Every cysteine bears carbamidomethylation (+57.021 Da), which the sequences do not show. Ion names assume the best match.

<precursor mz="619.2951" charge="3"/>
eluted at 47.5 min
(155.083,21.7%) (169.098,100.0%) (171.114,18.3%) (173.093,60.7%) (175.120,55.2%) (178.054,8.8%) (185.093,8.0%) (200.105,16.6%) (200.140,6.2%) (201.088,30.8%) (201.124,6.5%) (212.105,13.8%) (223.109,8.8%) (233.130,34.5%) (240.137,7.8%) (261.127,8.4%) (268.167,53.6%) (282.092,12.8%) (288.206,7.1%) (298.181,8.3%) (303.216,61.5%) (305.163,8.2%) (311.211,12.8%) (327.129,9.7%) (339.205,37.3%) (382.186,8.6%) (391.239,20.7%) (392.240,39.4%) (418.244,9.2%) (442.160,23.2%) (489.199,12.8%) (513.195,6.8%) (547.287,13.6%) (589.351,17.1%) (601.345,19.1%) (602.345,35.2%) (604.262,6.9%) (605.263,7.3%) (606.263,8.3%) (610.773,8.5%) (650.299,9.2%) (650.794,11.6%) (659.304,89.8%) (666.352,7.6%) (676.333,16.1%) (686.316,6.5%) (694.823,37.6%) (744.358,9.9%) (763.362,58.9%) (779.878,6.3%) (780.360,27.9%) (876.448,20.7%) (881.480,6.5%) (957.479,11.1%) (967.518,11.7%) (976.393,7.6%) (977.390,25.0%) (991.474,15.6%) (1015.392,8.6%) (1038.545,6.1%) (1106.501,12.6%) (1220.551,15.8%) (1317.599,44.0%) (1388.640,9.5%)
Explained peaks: 175.120 = y1; 303.216 = y2; 418.244 = y3; 547.287 = y4; 676.333 = y5; 763.362 = y6; 382.186 = y6^2; 876.448 = y7; 991.474 = y8; 1106.501 = y9; 1220.551 = y10; 610.773 = y10^2; 1317.599 = y11; 659.304 = y11^2; 1388.640 = y12; 694.823 = y12^2; 744.358 = y13^2; 779.878 = y14^2; 201.088 = b2; 650.299 = y11-H2O^2; 650.794 = y11-NH3^2; 686.316 = y12-NH3^2; 173.093 = a2; 169.098 = PA internal; 171.114 = AV internal; 201.124 = LS internal; 212.105 = PN internal; 268.167 = PAV internal; 327.129 = PND internal; 339.205 = PAVA internal; 442.160 = PNDD internal
Best candidate: AEPAVAPNDDLSEEDKR
Probability correct: 0.99
Modifications: none; Chemical formula: C76H122N22O32; Theoretical neutral mass: 1854.8595 Da; Cleavages seen: 15 of 16; Taxon: Bombyx mori; Precursor neutral mass: 1854.863 Da; Residues the ladder does not order: A1-E2

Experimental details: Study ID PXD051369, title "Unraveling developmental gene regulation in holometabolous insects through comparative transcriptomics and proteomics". The sample was prepared from Bombyx mori. The sample: material: whole animal; time: egg, freshly laid (white); stage: egg. The digestion used trypsin. The fragmentation method was HCD, and the measurements were made on Orbitrap Exploris 480.